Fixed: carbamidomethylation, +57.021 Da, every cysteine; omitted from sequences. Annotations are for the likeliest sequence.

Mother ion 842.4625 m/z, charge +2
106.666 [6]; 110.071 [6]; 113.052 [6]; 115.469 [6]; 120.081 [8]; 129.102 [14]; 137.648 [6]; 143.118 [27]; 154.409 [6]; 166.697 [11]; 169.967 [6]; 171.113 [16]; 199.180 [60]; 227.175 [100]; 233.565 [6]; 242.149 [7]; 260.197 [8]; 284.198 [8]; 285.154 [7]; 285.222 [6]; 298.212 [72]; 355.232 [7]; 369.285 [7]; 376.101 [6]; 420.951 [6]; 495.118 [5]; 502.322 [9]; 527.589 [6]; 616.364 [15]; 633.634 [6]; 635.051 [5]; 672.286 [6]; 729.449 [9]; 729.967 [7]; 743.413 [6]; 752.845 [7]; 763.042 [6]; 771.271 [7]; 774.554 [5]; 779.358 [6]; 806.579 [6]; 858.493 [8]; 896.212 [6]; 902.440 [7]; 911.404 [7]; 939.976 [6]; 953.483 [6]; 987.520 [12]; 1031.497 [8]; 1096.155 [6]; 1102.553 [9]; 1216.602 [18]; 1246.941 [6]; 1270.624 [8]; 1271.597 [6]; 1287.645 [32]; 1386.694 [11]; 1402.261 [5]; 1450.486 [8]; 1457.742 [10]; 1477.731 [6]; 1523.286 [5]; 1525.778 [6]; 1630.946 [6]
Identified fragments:
260.197: y2+ +LK
502.322: y4+ +Q[Deamidated]L
616.364: y5+ +N
729.449: y6+ +L
858.493: y7+ +E
987.520: y8+ +E
1102.553: y9+ +D
1216.602: y10+ +N
1287.645: y11+ +A
1386.694: y12+ +V
1457.742: y13+ +A
227.175: b2+ +LL
298.212: b3+ +A
129.102: y1-H2O+
1270.624: y11-NH3+
199.180: a2+
143.118: AV-CO internal
171.113: AV internal
242.149: AVA internal
284.198: LAV internal
285.154: VAN internal
355.232: LAVA internal
Ranking:
#1 LLAVANDEELNQ[Deamidated]LLK (probable, 95%)
#2 LLAVANDEELN[Deamidated]QLLK (outside chance, 5%)
The doubt is over which residue is modified.
Chemical formula: C74H126N18O26
Intensity explained: 64%
Bonds covered: 11 of 14
Observed mass: 1682.910 Da
Residues the ladder does not order: Q12-L13, L14-K15

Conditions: The biological material was derived from Homo sapiens. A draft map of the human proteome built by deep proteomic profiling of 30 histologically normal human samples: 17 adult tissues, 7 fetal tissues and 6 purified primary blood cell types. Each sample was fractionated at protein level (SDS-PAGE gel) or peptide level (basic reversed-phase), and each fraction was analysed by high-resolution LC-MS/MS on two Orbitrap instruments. The sample: clinical group: histologically normal; time: adult; material: liver; extract: basic reversed-phase peptide fractionation; method: basic reversed-phase fractionation, LTQ Orbitrap Velos; fraction: 22. Which fragmentation method? HCD.